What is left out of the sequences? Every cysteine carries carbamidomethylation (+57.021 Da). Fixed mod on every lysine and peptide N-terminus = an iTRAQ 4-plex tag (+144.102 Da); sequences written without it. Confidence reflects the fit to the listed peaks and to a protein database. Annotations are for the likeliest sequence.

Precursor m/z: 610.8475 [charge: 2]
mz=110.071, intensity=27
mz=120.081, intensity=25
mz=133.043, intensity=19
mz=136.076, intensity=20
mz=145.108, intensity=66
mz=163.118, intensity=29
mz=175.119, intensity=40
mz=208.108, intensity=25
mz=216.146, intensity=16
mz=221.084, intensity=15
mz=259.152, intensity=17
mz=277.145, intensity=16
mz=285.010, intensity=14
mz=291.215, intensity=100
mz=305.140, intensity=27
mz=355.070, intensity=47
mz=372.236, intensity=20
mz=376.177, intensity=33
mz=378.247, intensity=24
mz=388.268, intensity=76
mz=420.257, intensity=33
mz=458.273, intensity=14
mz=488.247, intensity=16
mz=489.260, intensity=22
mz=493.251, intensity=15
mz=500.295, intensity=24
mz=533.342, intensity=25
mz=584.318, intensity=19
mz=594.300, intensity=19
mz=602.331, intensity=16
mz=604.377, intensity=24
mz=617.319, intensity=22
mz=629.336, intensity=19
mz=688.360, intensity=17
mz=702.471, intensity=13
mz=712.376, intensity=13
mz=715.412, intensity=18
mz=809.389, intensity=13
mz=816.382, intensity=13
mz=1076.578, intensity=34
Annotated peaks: 291.215 (y1), 145.108 (intact tag), 420.257 (y2), 376.177 (b2), 305.140 (b1), 533.342 (y3), 604.377 (y4), 489.260 (b3), 617.319 (b4), 133.043 (immonium C(cam)), 715.412 (y5-NH3), 688.360 (b5), 277.145 (a1), 602.331 (p-NH3²⁺)
Proposed peptide: CAIQALEK, 99%
Modified residues: only the fixed ones
Chemical formula: C47[13C]6H93N13[15N]2O15S
Calculated monoisotopic mass: 1219.6838 Da
Intensity explained: 42%
Protein: Dynein light chain (BC048507, Q80ZS7)
Position in protein: 24-31
Protein's organism: Mus musculus
Observed mass: 1219.680 Da
Residues whose order the peaks leave open: none

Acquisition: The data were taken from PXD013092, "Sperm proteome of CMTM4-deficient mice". The biological source of the sample is Mus musculus. The sample: material: sperm; itraq mix: Cmtm4 knockout and wild type. enzyme=trypsin. The mass spectrometer used for acquisition was Q Exactive.